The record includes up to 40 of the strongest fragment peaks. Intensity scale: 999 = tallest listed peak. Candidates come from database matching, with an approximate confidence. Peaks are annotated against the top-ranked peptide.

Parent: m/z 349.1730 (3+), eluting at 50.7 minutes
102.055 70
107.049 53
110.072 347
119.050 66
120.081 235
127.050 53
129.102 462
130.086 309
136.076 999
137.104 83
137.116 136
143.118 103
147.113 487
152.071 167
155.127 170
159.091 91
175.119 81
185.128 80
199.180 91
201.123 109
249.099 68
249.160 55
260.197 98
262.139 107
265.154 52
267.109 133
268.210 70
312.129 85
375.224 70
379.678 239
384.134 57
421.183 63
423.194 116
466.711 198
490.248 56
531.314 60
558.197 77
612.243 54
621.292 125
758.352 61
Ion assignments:
m/z 147.113: y1 +K
m/z 262.139: y2 +D
m/z 375.224: y3 +I
m/z 490.248: y4 +D
m/z 621.292: y5 +M
m/z 758.352: y6 +H
m/z 379.678: y6²⁺
m/z 423.194: y7²⁺ +S
m/z 466.711: y8²⁺ +S
m/z 201.123: b2 +IS
m/z 129.102: y1-H2O
m/z 130.086: y1-NH3
m/z 312.129: int. SSH
m/z 384.134: int. HMD
m/z 110.072: imm(H)
Interpretation: ISSHMDIDK [99%]
Protein match: Aldehyde dehydrogenase 1A1 (ALDH1A1, P00352)
Protein positions: 233-241
Species: Homo sapiens
Observed mass: 1044.497 Da

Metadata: The sample is from Homo sapiens. Sample details: material: prostate tissue (FFPE radical prostatectomy); extract: whole cell protein extract, SAX fractionated; method: Super-SILAC spike-in reference, Q Exactive. MS2 fragmentation method: HCD.